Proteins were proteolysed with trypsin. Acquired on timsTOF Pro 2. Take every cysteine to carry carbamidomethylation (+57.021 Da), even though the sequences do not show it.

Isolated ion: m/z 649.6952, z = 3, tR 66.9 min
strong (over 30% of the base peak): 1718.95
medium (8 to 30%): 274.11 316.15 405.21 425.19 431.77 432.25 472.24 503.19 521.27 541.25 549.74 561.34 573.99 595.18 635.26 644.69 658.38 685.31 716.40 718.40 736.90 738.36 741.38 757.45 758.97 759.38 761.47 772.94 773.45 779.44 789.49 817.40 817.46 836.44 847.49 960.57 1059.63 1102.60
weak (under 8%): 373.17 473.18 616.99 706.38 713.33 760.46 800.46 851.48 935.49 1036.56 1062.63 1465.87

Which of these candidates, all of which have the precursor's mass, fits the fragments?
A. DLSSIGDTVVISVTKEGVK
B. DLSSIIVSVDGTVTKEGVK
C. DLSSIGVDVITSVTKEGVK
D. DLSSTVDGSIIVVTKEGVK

The answer is A. Matched b and y ions: 9 for A, 6 for B, 7 for C and 5 for D.

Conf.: 0.99
Peak labels:
- 432.25: y4+
- 760.46: y7+
- 847.49: y8+
- 960.57: y9+
- 1059.63: y10+
- 716.40: y14++
- 772.94: y15++
- 1718.95: y17+
- 316.15: b3+
- 851.48: y17-NH3++
- 373.17: internal SIGD